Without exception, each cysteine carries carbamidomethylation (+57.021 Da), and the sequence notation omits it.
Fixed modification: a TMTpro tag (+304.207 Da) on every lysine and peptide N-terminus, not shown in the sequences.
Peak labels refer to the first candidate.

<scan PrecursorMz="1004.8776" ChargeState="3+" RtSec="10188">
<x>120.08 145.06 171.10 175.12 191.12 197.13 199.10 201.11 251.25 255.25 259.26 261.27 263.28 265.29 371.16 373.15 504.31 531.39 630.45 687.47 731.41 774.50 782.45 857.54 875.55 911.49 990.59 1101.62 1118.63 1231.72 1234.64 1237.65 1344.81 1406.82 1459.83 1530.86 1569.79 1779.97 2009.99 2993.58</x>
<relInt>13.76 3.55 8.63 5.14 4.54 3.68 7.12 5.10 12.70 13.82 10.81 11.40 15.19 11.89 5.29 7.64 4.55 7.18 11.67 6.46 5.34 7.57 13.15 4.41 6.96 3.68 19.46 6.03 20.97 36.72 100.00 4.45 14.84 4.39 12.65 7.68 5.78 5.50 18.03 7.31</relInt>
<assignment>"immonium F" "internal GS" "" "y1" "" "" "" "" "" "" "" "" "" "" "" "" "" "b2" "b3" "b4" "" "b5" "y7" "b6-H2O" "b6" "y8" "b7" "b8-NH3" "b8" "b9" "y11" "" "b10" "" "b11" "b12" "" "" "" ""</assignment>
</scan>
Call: LLVGSTDQLLDAFTPPEEPTLQPAR (prob. 99%)
PTMs: only the fixed ones
Molecular formula: C129[13C]7H219N31[15N]2O43
Precursor mass error: -1.0 ppm
Matched intensity: 64%
Backbone bonds with an ion: 15 of 24
Source protein: Ribosome biogenesis protein BOP1 (Bop1, G3HWM5)
Protein positions: 476-500
Observed mass: 3011.611 Da

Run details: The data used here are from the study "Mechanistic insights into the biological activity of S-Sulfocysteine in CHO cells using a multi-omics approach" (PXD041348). Organism: Cricetulus griseus. The proteins were cleaved with trypsin. Mass spectrometer used: timsTOF Pro.